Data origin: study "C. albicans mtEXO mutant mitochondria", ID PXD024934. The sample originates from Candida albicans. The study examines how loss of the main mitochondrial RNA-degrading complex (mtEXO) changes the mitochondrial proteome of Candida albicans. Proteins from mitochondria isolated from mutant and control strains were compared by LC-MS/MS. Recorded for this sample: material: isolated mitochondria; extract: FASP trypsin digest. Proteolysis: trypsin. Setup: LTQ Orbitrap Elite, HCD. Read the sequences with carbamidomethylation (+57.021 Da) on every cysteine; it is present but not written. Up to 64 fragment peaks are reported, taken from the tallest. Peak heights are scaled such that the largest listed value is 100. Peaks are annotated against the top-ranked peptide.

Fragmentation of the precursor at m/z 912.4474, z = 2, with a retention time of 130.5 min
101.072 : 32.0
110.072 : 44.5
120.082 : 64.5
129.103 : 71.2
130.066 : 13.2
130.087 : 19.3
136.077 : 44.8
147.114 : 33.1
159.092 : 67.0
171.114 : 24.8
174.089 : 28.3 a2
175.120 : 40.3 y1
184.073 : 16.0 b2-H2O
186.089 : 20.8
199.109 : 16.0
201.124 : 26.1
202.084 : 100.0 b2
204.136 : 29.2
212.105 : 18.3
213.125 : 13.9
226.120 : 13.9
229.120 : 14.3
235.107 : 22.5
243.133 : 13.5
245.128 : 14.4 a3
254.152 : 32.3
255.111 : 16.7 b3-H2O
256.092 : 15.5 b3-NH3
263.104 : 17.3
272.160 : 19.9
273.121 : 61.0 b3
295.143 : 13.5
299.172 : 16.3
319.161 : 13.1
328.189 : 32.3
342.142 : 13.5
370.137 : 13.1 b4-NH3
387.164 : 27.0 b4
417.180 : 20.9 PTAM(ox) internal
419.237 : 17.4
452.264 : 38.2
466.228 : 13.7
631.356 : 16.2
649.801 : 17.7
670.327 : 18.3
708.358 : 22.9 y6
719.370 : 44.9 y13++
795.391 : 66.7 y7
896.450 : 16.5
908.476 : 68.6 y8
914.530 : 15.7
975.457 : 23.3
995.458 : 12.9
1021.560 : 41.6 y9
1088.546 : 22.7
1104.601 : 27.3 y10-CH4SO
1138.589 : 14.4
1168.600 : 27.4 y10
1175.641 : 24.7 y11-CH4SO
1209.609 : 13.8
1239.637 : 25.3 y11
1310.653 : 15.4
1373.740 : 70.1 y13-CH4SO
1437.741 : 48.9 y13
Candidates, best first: {"NSANPTAM(ox)ILSSAMMLR": 0.99}
Calculated mass: 1822.8740 Da | Precursor mass error: +3.4 ppm | Bonds covered: 10 of 16 | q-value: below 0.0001 | Protein's organism: Candida albicans | Neutral mass: 1822.880 Da